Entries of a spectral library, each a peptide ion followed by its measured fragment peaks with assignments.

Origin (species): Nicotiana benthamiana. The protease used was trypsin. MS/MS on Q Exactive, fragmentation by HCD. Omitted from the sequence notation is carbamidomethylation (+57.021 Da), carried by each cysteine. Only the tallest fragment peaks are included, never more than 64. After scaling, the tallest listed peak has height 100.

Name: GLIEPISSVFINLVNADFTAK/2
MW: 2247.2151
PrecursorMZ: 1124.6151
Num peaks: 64
171.113 15 b2
175.119 17
183.149 35 int. PI-CO
199.106 10
200.139 9 y2-H2O
211.144 22 int. PI
215.138 12 int. IE-CO
228.133 13 int. IN
239.174 17
242.150 11
243.133 20 int. IE
268.166 11
284.196 46 b3
298.176 24 int. PIS
319.199 12 y3
342.263 19
359.175 9
367.195 13
385.207 14 int. PISS
413.238 11 b4
453.196 9
466.265 36 y4
478.233 10
478.302 11
581.289 12 y5
586.327 18
631.344 17 int. PISSVF
652.321 16 y6
711.380 9
714.386 14
766.372 38 y7
829.400 11
865.433 38 y8
878.465 10
892.475 10
918.490 19 y17++
978.518 20 y9
1076.542 10
1092.566 67 y10
1097.608 10
1103.556 11
1152.041 11
1165.589 12
1184.629 10
1198.644 13
1201.693 13
1202.653 10
1205.650 46 y11
1251.624 13
1285.613 11
1294.634 11
1352.720 100 y12
1359.680 13
1430.201 15
1431.183 12
1451.779 36 y13
1452.808 13
1538.818 28 y14
1539.828 31 y14 isotope
1559.774 12
1625.863 66 y15
1738.920 13 y16
1835.982 58 y17
1872.901 11
Match confidence: 0.99